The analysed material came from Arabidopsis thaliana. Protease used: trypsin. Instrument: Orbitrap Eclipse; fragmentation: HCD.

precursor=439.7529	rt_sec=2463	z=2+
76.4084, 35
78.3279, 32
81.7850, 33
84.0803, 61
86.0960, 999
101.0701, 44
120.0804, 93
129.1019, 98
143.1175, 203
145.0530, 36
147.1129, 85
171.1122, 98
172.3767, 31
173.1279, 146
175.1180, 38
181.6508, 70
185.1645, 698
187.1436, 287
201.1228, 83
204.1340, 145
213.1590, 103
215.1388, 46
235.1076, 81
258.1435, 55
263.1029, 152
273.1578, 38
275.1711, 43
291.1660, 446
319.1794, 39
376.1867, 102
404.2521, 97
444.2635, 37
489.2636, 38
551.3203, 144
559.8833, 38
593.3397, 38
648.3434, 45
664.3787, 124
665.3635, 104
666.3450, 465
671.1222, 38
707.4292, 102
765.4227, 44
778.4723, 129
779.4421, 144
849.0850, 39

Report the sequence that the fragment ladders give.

A precursor at m/z 439.7529 with charge 2+ means a neutral mass of 877.491 Da.

Stepping through the y ions from the C-terminus, beginning from water plus a proton (19.018):
y1 147.1129: +128.0951 = K
y2 204.1340: +57.0211 = G
y3 291.1660: +87.0320 = S
y4 404.2521: +113.0861 = L/I
y5 551.3203: +147.0682 = F
y6 666.3450: +115.0247 = D
From the final y ion to the whole peptide (MH+): 212.15 = maybe L/I + V; order not shown

Result: [212.15]DFLSGK, incomplete where a mass is shown. L stands for leucine or isoleucine, which have the same mass.

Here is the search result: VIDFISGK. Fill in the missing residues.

Gap 212.15 -> VI (212.152)
Whole peptide: calculated 877.491 Da, measured 877.491.

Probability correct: 0.99
Peak assignments: imm. K-NH3 = 84.0803, imm. L/I = 86.0960, imm. F = 120.0804, y1-H2O = 129.1019, y1 = 147.1129, internal IS-CO = 173.1279, a2 = 185.1645, internal IS = 201.1228, y2 = 204.1340, b2 = 213.1590, internal DF-CO = 235.1076, internal ISG = 258.1435, internal DF = 263.1029, y3-H2O = 273.1578, y3 = 291.1660, internal IDF = 376.1867, y4 = 404.2521, y5 = 551.3203, y6-H2O = 648.3434, y6 = 666.3450